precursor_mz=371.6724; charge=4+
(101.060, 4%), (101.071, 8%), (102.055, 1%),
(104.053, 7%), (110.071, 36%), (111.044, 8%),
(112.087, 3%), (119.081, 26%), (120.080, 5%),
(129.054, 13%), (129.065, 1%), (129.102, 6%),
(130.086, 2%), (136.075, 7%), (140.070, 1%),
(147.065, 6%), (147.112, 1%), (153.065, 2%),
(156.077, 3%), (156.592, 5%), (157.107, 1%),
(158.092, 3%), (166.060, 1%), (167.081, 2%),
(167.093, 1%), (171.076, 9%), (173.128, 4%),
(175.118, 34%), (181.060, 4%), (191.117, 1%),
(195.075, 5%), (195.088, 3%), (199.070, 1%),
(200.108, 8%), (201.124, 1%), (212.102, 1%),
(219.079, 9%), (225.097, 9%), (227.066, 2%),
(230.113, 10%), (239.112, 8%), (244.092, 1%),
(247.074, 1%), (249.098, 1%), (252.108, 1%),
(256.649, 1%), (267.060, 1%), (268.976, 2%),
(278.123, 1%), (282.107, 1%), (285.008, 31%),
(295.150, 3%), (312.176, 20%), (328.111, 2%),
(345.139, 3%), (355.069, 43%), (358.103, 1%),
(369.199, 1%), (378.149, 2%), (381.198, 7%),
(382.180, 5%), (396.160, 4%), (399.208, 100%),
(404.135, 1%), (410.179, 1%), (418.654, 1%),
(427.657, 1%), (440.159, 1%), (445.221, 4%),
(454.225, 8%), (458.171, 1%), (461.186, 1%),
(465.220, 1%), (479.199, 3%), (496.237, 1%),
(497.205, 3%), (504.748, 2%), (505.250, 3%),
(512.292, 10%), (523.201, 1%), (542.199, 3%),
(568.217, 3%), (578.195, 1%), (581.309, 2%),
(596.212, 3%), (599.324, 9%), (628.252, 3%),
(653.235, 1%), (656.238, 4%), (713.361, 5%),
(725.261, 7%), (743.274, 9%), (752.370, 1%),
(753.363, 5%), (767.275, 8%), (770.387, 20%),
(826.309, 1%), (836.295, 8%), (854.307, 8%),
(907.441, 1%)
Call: TQDMTHGNSLSHR
Estimated confidence: high
Other candidates: none
Chemical formula: C58H94N22O22S
Precursor mass error: -1.9 ppm
Bond coverage: 11 of 12
Taxon: Vibrio cholerae
Identified fragments: y3 at 399.208 | imm(H) at 110.071 | y1 at 175.118 | y7 at 770.387 | y2 at 312.176 | y4 at 512.292 | b2 at 230.113 | y5 at 599.324 | int. SH at 225.097 | int. DM-CO at 219.079 | y3(2+) at 200.108 | int. TH at 239.112 | y8(2+) at 454.225 | imm(Q) at 101.071 | imm(M) at 104.053 | y3-H2O at 381.198 | y3-NH3 at 382.180 | y2(2+) at 156.592 | y6 at 713.361 | y7-NH3 at 753.363 | int. HGNS at 396.160 | int. SL-CO at 173.128 | y8-H2O(2+) at 445.221 | int. HG at 195.088 | y2-NH3 at 295.150 | y1-NH3 at 158.092 | imm(R-NH3) at 112.087 | b3 at 345.139 | y9(2+) at 504.748 | y5-H2O at 581.309 | b3-NH3 at 328.111 | y8 at 907.441 | int. HG-CO at 167.093 | int. DM at 247.074 | b2-H2O at 212.102 | int. SL at 201.124 | int. THGN at 410.179 | y9-NH3(2+) at 496.237 | int. QD at 244.092 | y4(2+) at 256.649 | y1-H2O at 157.107 | b4-H2O at 458.171 | y7-H2O at 752.370

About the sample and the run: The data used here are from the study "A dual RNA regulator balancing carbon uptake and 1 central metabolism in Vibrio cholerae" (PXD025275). organism=Vibrio cholerae O1 biovar El Tor str. N16961. Co-immunoprecipitation proteomics to identify proteins binding the small protein VcdP in Vibrio cholerae. Wild-type cells carrying an empty vector control or a SPA-tagged VcdP over-expression plasmid were pulled down with anti-FLAG antibody, in three replicates each. Sample conditions: material: cell lysate immunoprecipitate; genotype: wild type with SPA-tagged vcdP over-expression plasmid; treatment: anti-FLAG pull-down; medium: LB; time: mid-log phase. Proteins were digested with trypsin. MS instrument: Q Exactive Plus | fragmentation: HCD.